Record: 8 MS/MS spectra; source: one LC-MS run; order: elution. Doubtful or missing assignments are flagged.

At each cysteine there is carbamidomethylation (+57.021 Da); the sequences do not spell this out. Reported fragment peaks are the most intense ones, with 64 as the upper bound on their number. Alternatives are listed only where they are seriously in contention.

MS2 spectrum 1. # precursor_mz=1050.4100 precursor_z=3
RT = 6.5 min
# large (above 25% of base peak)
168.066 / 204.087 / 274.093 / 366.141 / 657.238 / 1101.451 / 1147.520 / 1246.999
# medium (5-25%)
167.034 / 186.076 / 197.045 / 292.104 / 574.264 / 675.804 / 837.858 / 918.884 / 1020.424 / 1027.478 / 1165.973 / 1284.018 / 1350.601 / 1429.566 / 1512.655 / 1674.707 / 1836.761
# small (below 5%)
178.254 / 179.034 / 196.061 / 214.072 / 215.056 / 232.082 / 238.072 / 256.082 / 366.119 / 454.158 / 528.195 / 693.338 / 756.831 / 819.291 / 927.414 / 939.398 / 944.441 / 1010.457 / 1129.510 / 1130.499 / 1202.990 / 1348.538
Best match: unidentified

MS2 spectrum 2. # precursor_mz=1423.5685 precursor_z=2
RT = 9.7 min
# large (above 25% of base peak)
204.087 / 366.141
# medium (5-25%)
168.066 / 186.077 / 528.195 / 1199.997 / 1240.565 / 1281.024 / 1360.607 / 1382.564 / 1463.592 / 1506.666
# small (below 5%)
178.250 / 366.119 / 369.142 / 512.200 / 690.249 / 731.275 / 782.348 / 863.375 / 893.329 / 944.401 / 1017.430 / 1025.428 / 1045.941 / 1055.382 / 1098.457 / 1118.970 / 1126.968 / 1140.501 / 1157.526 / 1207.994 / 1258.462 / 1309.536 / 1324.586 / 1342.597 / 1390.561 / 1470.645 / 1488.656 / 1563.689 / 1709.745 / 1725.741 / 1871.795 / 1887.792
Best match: none found

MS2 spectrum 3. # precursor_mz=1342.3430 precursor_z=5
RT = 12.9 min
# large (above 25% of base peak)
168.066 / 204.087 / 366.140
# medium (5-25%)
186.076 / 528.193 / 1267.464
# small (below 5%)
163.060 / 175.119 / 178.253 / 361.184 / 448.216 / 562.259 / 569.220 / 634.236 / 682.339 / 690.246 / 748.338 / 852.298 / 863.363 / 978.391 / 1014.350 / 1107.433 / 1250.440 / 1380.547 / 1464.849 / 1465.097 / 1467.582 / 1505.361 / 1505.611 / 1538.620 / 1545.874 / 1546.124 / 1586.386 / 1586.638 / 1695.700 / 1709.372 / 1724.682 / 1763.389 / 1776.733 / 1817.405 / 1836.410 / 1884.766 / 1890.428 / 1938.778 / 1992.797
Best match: no peptide assigned

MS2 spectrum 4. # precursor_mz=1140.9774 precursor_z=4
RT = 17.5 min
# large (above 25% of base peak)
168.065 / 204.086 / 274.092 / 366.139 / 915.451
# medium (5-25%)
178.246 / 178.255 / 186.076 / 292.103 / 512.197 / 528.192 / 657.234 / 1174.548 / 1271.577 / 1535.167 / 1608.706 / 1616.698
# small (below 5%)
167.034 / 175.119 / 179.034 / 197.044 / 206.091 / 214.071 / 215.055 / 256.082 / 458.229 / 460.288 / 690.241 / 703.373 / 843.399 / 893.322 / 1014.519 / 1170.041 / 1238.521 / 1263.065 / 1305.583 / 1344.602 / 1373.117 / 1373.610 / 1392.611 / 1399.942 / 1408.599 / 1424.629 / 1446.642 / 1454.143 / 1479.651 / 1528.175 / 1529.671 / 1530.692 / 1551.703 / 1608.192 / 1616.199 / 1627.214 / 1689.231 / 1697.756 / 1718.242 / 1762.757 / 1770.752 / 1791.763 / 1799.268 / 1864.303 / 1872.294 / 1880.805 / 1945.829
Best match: GLTFQQN(HexNAc4Hex6Fuc1NeuAc1)ASSMCVPDQDTAIR, probability 0.90
Peak assignments: 168.065 is HexNAc-2H2O, 175.119 is y1, 186.076 is HexNAc-H2O, 204.086 is HexNAc, 274.092 is NeuAc-H2O, 292.103 is NeuAc, 366.139 is HexHexNAc, 458.229 is y8 2+, 460.288 is y4, 512.197 is HexHexNAcFuc, 528.192 is Hex2HexNAc, 657.234 is HexHexNAcNeuAc, 703.373 is y6, 843.399 is b8-NH3, 915.451 is y8, 1014.519 is y9, 1170.041 is Y0 2+, 1174.548 is y10, 1271.577 is Y1 2+, 1305.583 is y11, 1344.602 is Y1+Fuc 2+, 1373.117 is Y2 2+, 1373.610 is Y2 2+ isotope, 1392.611 is y12, 1424.629 is b13, 1454.143 is Y3 2+, 1479.651 is y13, 1535.167 is Y4 2+, 1616.199 is Y5 2+

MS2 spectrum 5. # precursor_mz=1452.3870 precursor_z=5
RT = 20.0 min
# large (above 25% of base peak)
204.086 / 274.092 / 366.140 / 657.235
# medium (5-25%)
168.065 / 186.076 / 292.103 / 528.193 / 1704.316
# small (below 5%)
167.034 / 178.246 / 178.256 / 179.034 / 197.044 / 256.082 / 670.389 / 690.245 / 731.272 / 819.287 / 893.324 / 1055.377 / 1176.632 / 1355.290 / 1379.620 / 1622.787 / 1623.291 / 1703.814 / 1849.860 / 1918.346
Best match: unknown

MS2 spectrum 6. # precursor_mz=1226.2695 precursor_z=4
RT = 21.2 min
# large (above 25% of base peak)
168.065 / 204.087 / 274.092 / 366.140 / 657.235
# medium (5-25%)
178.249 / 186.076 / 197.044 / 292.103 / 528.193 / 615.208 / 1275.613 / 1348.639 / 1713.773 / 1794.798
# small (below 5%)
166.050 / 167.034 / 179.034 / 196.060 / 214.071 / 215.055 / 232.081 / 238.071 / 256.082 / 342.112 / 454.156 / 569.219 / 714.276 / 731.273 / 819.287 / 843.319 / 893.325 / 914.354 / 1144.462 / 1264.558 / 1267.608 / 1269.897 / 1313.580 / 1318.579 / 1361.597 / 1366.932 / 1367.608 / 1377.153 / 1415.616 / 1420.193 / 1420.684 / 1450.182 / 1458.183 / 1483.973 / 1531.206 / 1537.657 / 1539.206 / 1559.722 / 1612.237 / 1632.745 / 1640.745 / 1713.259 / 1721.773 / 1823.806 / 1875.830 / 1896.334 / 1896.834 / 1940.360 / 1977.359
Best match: LAGKPTHVN(HexNAc5Hex5Fuc1NeuAc2)VSVVMAEVDGTCY isolated at M+1, probability 0.90
Peak assignments: 168.065 is HexNAc-2H2O, 186.076 is HexNAc-H2O, 204.087 is HexNAc, 274.092 is NeuAc-H2O, 292.103 is NeuAc, 342.112 is y2, 366.140 is HexHexNAc, 528.193 is Hex2HexNAc, 615.208 is y5, 657.235 is HexHexNAcNeuAc, 714.276 is y6, 843.319 is y7, 914.354 is y8, 1144.462 is y10, 1275.613 is Y1 2+, 1348.639 is Y1+Fuc 2+, 1377.153 is Y2 2+, 1450.182 is Y2+Fuc 2+, 1458.183 is Y3 2+, 1539.206 is Y4 2+

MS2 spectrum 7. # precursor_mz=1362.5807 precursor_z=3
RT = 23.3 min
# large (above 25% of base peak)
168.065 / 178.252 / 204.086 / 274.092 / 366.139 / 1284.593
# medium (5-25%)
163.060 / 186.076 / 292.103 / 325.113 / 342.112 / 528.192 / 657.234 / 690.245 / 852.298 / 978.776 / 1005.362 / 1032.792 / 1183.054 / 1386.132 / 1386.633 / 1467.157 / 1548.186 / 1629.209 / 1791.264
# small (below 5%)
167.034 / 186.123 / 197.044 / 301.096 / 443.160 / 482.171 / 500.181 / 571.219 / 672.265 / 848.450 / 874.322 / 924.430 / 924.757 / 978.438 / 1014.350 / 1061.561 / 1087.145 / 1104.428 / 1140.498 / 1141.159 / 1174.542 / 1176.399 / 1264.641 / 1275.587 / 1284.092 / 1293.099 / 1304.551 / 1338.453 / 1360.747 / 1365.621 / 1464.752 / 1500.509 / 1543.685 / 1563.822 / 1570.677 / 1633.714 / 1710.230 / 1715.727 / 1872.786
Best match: no confident match

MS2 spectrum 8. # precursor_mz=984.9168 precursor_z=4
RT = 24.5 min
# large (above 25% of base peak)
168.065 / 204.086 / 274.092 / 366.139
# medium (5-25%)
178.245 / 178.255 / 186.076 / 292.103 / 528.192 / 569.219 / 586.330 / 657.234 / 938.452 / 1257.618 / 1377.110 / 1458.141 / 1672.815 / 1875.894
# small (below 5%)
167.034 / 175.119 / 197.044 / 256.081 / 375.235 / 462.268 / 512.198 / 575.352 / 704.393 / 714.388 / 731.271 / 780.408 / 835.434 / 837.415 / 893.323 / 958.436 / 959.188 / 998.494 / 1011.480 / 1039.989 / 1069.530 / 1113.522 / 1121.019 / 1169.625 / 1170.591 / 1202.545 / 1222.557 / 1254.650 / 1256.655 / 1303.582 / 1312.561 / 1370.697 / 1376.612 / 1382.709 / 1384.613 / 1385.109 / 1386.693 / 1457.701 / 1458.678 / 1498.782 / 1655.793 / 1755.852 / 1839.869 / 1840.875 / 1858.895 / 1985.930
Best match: N(HexNAc5Hex5Fuc1NeuAc1)TSISTAYMELSSLR isolated at M+1, probability 0.90
Peak assignments: 168.065 is HexNAc-2H2O, 175.119 is y1, 186.076 is HexNAc-H2O, 204.086 is HexNAc, 274.092 is NeuAc-H2O, 292.103 is NeuAc, 366.139 is HexHexNAc, 375.235 is y3, 462.268 is y4, 512.198 is HexHexNAcFuc, 528.192 is Hex2HexNAc, 575.352 is y5, 657.234 is HexHexNAcNeuAc, 704.393 is y6, 835.434 is y7, 938.452 is Y1 2+, 998.494 is y8, 1011.480 is Y1+Fuc 2+, 1039.989 is Y2 2+, 1069.530 is y9, 1121.019 is Y3 2+, 1170.591 is y10, 1257.618 is y11, 1370.697 is y12, 1672.815 is Y0, 1875.894 is Y1

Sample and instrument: The sample was obtained from Homo sapiens. The sample: material: blood plasma IgG; clinical group: healthy control. Digestion: trypsin. Tandem mass spectra were obtained on Orbitrap Fusion Lumos by means of HCD fragmentation.